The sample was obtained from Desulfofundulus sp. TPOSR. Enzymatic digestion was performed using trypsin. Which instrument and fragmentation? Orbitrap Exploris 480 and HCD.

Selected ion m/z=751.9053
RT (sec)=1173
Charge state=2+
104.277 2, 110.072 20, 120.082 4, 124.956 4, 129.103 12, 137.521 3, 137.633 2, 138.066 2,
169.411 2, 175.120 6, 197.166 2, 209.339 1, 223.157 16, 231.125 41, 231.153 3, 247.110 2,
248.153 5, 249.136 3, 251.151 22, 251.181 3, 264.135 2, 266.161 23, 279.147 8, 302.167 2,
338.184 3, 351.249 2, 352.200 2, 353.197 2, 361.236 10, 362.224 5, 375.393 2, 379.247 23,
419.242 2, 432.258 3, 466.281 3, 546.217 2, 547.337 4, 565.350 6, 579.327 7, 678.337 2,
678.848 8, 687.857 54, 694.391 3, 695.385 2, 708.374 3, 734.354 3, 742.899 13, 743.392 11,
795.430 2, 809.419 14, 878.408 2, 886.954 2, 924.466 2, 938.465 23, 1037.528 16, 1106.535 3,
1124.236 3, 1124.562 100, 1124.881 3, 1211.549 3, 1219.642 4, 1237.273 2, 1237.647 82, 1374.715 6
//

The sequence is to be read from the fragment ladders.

The neutral mass calculated from the precursor m/z 751.9053 and charge 2+ is 1501.796 Da.

y series | from C-terminus | start H2O + H+ (19.018):
y1 175.120: +156.102 = R
y? 432.258: +257.138 = a gap, perhaps E + K, or R + T
y? 579.327: +147.069 = F
y? 708.374: +129.047 = E
y? 809.419: +101.045 = T
y? 938.465: +129.046 = E
y? 1037.528: +99.063 = V
y? 1124.562: +87.034 = S
y? 1237.647: +113.085 = L/I
y? 1374.715: +137.068 = H
From the final y ion to the whole peptide (MH+): 128.09 = K

The b ions, taken from the N-terminus, build up from a proton (1.007):
b2 266.161: +265.154 = a gap, perhaps H + K
b3 379.247: +113.086 = L/I
b4 466.281: +87.034 = S
b5 565.350: +99.069 = V
b6 694.391: +129.041 = E
b7 795.430: +101.039 = T

These steps get as far as KHLSVETEF<257.138>R, leaving the gaps open. L is written for L/I.

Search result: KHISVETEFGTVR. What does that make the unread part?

257.138: GTV, 257.138 by calculation
Peptide mass: 1501.789 Da (calculated).

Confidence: almost certain, 99%
Identified fragments:
1124.562: y10
1237.647: y11
687.857: y12^2
379.247: b3
938.465: y8
266.161: b2
251.151: internal HI
110.072: immonium H
223.157: internal HI-CO
1037.528: y9
809.419: y7
742.899: prec-H2O^2
743.392: prec-NH3^2
361.236: b3-H2O
678.848: y12-H2O^2
579.327: y5
175.120: y1
1374.715: y12
565.350: b5
362.224: b3-NH3
248.153: b2-H2O
120.082: immonium F
547.337: b5-H2O
1219.642: y11-H2O
708.374: y6
466.281: b4
249.136: b2-NH3
1106.535: y10-H2O
694.391: b6
338.184: internal HIS
432.258: y4
795.430: b7
351.249: a3